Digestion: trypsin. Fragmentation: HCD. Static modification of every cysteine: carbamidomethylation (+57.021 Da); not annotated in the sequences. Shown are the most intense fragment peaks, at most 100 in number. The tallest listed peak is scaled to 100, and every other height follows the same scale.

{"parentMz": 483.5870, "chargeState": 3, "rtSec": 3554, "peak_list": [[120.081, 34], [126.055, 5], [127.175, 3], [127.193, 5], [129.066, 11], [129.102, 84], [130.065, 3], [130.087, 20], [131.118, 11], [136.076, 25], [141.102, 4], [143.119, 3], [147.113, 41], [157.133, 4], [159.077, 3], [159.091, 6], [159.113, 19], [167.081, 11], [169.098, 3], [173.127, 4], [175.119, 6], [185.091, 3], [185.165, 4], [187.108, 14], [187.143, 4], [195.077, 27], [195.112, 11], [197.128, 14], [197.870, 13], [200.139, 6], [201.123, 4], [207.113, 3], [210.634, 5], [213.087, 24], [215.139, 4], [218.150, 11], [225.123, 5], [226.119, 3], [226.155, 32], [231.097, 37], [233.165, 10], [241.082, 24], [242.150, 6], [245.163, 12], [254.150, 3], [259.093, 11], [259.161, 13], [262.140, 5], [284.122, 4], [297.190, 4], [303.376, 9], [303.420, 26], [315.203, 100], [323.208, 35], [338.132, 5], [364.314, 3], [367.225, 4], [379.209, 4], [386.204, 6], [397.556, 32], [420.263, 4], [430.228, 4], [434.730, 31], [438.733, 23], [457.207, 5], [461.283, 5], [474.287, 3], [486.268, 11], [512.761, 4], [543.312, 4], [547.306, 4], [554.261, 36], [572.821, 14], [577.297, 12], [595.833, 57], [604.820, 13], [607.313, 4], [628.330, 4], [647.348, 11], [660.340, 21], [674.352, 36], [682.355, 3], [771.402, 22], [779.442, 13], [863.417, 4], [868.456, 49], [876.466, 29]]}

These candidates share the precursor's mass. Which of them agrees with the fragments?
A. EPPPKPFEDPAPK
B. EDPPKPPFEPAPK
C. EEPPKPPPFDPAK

C, namely EEPPKPPPFDPAK. Number of matched b and y ions: 2 for A, 2 for B and 13 for C.

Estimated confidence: confident
Peak annotations: 147.113 is y1; 218.150 is y2; 315.203 is y3; 430.228 is y4; 577.297 is y5; 674.352 is y6; 771.402 is y7; 386.204 is y7++; 868.456 is y8; 434.730 is y8++; 547.306 is y10++; 595.833 is y11++; 397.556 is y11+++; 259.093 is b2; 129.102 is y1-H2O; 130.087 is y1-NH3; 200.139 is y2-H2O; 201.123 is y2-NH3; 297.190 is y3-H2O; 241.082 is b2-H2O; 338.132 is b3-H2O; 660.340 is b6-H2O; 231.097 is a2; 141.102 is internal PA-CO; 169.098 is internal PA; 185.091 is internal DP-CO; 195.112 is internal PP; 213.087 is internal DP; 226.155 is internal PK; 284.122 is internal DPA; 323.208 is internal PPK; 420.263 is internal PPKP; 457.207 is internal PPFD; 554.261 is internal PPPFD; 120.081 is imm. F